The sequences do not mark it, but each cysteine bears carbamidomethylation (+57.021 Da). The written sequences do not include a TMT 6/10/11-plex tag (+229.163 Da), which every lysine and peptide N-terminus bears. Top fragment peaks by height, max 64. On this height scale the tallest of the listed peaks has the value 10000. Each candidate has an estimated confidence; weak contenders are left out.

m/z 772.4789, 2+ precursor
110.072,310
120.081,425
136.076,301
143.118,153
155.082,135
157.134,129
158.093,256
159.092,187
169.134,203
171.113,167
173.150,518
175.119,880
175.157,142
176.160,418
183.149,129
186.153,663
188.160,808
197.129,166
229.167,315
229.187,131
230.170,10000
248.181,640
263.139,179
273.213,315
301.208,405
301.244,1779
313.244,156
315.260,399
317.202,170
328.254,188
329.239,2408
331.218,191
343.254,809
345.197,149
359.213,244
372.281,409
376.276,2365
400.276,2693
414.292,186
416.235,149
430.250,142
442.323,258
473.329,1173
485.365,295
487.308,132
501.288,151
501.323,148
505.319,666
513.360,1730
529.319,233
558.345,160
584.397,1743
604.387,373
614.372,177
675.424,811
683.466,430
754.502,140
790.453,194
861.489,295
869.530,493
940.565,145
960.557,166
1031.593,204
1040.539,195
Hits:
* VALAVADAVEK 0.99
Elemental formula: C64[13C]8H124N14[15N]2O20; Calculated mass: 1542.9387 Da; Bonds covered: 10 of 10; Observed mass: 1542.943 Da; Order not shown by the fragments: none
Annotation:
143.118 int(AV-CO)
171.113 int(AV)
230.170 cleaved tag
301.244 a1+
329.239 b1+
372.281 a2+
376.276 y1+
400.276 b2+
485.365 a3+
487.308 y2-H2O+
505.319 y2+
513.360 b3+
584.397 b4+
604.387 y3+
675.424 y4+
683.466 b5+
754.502 b6+
790.453 y5+
861.489 y6+
869.530 b7+
940.565 b8+
960.557 y7+
1031.593 y8+

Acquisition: Derived from Emiliania huxleyi. Cells sonicated in SDS buffer, FASP/on-filter tryptic digest, TMT labelling, C18 desalting; nanoLC (EASY-nLC 1000, C18, 4 h gradient) on Q Exactive HF. The digestion used trypsin. Fragmentation was carried out by HCD, with Q Exactive HF as the instrument.